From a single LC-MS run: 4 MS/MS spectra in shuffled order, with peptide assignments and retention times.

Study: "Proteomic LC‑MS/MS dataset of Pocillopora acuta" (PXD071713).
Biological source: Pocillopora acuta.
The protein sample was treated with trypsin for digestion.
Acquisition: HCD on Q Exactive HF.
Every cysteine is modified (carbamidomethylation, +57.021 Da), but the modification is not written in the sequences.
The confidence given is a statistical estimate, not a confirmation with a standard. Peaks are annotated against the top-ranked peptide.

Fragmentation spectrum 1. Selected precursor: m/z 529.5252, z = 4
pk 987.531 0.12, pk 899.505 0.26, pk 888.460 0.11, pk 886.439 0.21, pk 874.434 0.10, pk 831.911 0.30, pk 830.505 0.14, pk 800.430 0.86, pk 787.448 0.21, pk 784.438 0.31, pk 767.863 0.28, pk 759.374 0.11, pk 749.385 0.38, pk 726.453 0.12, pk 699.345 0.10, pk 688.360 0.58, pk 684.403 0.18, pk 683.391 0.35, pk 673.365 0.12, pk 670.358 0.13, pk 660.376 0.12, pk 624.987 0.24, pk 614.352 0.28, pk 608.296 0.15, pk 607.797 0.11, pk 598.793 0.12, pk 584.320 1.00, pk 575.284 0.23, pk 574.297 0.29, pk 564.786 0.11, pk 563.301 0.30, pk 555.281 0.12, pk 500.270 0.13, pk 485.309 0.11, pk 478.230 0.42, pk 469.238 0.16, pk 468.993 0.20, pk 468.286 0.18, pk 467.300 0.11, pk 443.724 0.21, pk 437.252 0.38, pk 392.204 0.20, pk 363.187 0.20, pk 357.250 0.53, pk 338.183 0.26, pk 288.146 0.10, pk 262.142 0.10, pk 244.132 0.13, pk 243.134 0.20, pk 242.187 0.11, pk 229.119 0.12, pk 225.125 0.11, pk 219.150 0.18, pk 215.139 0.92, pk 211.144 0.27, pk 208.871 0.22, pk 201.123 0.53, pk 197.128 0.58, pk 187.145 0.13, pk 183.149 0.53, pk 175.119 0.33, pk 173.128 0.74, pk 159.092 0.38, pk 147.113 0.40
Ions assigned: 147.11 y1, 262.14 y2, 363.19 y3, 563.30 y5, 749.39 y6, 886.44 y7, 443.72 y7^2, 500.27 y8^2, 564.79 y9^2, 767.86 y13^2, 831.91 y14^2, 888.46 y15^2, 624.99 y16^3, 468.99 y16^4, 243.13 b2, 244.13 y2-H2O, 225.13 b2-H2O, 215.14 a2, 159.09 immonium W
Interpretation: ELPLKGDSFELHWSITDK, 99%
Eluted at 37.3 min

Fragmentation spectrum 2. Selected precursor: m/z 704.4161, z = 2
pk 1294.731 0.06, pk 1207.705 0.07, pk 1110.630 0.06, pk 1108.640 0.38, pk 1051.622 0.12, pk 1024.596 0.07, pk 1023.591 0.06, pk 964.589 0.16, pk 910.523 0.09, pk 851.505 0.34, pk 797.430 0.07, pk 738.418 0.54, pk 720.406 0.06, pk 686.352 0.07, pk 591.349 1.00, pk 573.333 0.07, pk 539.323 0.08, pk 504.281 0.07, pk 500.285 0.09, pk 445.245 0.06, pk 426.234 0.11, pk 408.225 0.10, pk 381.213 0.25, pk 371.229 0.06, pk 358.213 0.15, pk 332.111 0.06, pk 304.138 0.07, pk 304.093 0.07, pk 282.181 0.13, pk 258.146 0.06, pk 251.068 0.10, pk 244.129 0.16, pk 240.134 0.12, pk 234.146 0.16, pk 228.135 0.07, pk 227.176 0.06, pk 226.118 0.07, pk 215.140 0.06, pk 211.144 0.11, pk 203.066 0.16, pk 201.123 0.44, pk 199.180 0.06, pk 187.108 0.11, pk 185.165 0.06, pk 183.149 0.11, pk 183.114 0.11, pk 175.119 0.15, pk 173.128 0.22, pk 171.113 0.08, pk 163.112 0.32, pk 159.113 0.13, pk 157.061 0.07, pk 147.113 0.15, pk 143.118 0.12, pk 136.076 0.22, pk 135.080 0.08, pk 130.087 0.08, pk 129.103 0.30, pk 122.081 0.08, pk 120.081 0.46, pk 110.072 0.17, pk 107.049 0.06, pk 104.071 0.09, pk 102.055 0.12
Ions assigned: 147.11 y1, 234.15 y2, 381.21 y3, 591.35 y5, 738.42 y6, 851.51 y7, 964.59 y8, 1051.62 y9, 1108.64 y10, 1207.71 y11, 1294.73 y12, 201.12 b2, 129.10 y1-H2O, 130.09 y1-NH3, 573.33 y5-H2O, 720.41 y6-H2O, 183.11 b2-H2O, 282.18 b3-H2O, 426.23 b5-H2O, 539.32 b6-H2O, 173.13 a2, 159.11 int. SV-CO, 183.15 int. PL-CO, 187.11 int. SV, 199.18 int. LL-CO, 211.14 int. PL, 226.12 int. SVG-H2O, 227.18 int. LL, 240.13 int. GSL-H2O, 244.13 int. SVG, 258.15 int. GSL, 358.21 int. LFP, 371.23 int. GSLL, 445.25 int. PLFS, 120.08 immonium F
Interpretation: LSVGSLLFPLFSK, 99%
Eluted at 57.1 min

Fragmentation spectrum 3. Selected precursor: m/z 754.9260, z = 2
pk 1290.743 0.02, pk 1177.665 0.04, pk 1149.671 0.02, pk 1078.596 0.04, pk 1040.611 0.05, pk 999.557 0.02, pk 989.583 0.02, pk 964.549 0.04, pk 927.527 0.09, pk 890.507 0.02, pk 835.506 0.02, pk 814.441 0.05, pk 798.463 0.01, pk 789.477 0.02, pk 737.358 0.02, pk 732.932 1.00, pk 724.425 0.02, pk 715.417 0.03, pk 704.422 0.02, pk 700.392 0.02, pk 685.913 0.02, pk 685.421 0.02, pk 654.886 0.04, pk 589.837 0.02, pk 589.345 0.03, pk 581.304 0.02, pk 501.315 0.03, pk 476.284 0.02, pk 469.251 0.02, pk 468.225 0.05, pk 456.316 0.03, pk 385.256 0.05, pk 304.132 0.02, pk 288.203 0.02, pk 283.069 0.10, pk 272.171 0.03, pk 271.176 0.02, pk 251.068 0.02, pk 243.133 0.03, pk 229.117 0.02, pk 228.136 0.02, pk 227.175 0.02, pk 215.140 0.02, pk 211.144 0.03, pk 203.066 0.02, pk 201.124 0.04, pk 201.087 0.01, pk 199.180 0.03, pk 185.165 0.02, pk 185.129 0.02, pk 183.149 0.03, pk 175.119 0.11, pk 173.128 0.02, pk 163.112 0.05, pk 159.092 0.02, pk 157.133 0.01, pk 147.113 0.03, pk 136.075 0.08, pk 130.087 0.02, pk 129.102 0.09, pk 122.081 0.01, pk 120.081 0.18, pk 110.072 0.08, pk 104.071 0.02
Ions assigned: 175.12 y1, 272.17 y2, 385.26 y3, 700.39 y6, 814.44 y7, 927.53 y8, 1040.61 y9, 1177.67 y10, 185.13 b2, 469.25 b4, 157.13 a2, 110.07 immonium H, 120.08 immonium F
Interpretation: LAFHILNTVDIPR, 90%
Eluted at 54.2 min

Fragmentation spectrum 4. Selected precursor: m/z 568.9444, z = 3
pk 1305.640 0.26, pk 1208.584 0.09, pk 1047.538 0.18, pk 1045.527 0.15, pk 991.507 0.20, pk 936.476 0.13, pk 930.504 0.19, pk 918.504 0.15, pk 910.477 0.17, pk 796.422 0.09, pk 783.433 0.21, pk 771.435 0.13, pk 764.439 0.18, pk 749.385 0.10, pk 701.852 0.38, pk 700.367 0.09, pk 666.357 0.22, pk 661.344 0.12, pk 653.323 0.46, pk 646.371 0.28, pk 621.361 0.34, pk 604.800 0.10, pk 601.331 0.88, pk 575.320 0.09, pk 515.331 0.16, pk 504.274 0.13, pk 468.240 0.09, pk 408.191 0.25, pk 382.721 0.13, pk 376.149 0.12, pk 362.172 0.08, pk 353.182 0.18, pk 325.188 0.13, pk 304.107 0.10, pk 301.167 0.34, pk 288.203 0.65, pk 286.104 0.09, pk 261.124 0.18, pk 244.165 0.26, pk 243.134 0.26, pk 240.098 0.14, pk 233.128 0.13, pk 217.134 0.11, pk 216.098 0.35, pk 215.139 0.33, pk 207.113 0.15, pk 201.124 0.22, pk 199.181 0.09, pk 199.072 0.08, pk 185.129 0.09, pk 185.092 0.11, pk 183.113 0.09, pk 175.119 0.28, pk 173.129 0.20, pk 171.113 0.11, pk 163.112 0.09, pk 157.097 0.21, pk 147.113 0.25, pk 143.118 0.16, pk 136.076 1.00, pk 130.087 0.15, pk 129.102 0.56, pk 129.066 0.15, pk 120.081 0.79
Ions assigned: 175.12 y1, 288.20 y2, 515.33 y4, 646.37 y5, 783.43 y6, 930.50 y7, 1045.53 y8, 1208.58 y9, 604.80 y9^2, 1305.64 y10, 653.32 y10^2, 701.85 y11^2, 468.24 y11^3, 216.10 b2, 199.07 b2-NH3, 286.10 b3-NH3, 376.15 int. PYD, 120.08 immonium F, 136.08 immonium Y
Interpretation: TNSPPYDFHMLNLR, 99%
Eluted at 35.4 min